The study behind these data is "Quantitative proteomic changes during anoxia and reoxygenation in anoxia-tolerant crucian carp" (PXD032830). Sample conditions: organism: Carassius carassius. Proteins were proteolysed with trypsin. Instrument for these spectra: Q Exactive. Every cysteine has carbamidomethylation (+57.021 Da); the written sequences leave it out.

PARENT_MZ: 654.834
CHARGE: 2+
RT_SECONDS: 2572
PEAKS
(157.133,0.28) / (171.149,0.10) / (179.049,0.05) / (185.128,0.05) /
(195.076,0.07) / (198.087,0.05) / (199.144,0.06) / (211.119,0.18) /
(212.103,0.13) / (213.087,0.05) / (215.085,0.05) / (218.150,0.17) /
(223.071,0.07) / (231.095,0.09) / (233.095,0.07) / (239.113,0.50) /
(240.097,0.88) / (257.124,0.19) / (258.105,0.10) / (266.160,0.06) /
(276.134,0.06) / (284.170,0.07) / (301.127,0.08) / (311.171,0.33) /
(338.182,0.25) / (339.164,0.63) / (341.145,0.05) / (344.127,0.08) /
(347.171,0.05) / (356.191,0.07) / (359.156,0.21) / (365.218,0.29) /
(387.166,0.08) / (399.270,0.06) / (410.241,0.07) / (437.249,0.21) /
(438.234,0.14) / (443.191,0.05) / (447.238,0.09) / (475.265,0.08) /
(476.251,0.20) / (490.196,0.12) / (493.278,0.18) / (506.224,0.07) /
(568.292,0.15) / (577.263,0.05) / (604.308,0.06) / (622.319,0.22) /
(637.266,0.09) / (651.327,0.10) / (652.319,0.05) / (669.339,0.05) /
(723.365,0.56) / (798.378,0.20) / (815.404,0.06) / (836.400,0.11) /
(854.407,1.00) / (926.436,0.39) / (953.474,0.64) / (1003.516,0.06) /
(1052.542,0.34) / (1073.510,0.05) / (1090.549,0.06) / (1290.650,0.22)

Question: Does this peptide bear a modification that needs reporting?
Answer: No.

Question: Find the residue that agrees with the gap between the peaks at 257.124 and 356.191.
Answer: Delta = 99.067; match: valine (V) (residue mass 99.068).

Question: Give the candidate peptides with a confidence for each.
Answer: {"QQVVMTEQFAK": 0.99}

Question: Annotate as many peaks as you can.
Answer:
171.149 internal VV-CO
199.144 internal VV
213.087 internal TE-H2O
215.085 internal MT-H2O
218.150 y2
231.095 internal TE
233.095 internal MT
239.113 b2-H2O
240.097 b2-NH3
257.124 b2
276.134 internal QF
338.182 b3-H2O
339.164 b3-NH3
341.145 internal TEQ-H2O
347.171 internal QFA
356.191 b3
359.156 internal TEQ
365.218 y3
437.249 b4-H2O
438.234 b4-NH3
475.265 y4-H2O
476.251 y4-NH3
490.196 internal MTEQ
493.278 y4
506.224 internal TEQF
568.292 b5-H2O
604.308 y5-H2O
622.319 y5
669.339 b6-H2O
723.365 y6
798.378 b7-H2O
836.400 y7-H2O
854.407 y7
926.436 b8-H2O
953.474 y8
1052.542 y9
1073.510 b9-H2O

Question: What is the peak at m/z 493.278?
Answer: You are looking at y4 at m/z 493.278, which corresponds to the last 4 residues (QFAK), charge 1+.

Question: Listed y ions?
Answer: y2, y3, y4, y5, y6, y7, y8 and y9.

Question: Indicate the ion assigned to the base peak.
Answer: At m/z 854.407 the ion is y7, which denotes the last 7 residues (MTEQFAK), charge 1+.

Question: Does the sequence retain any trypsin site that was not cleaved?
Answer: There are none.